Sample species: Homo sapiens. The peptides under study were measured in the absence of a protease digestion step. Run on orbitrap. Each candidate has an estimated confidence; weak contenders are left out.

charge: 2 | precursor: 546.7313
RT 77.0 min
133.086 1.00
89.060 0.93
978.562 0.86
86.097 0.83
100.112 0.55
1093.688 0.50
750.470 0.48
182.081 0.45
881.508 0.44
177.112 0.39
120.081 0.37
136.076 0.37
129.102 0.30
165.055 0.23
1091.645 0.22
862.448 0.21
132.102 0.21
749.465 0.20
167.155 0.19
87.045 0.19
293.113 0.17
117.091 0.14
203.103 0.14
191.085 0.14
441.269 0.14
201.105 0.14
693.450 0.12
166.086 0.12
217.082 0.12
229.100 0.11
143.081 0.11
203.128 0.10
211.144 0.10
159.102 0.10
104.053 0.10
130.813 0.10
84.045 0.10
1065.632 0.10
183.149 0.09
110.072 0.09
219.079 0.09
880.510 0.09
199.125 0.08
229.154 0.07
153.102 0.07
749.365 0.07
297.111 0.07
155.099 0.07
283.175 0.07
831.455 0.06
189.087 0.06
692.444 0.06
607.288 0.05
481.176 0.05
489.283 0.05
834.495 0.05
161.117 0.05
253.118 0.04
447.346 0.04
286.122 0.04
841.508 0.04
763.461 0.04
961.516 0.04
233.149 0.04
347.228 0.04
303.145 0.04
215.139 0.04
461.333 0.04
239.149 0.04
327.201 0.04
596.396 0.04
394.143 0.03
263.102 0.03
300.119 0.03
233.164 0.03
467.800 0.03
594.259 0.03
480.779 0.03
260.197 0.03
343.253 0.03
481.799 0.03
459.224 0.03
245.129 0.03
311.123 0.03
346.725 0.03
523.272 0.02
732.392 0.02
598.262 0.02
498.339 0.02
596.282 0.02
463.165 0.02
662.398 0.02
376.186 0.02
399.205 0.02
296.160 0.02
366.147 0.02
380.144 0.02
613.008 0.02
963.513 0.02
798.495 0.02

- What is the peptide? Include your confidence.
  {"SMFDLTSEY": "99%"}

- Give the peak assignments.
  84.05 (immonium E-H2O) | 86.10 (immonium L/I) | 104.05 (immonium M) | 120.08 (immonium F) | 136.08 (immonium Y) | 182.08 (y1) | 191.09 (a2) | 219.08 (b2) | 293.11 (y2-H2O) | 311.12 (y2) | 366.15 (b3) | 380.14 (y3-H2O) | 463.17 (b4-H2O) | 481.18 (b4) | 594.26 (b5)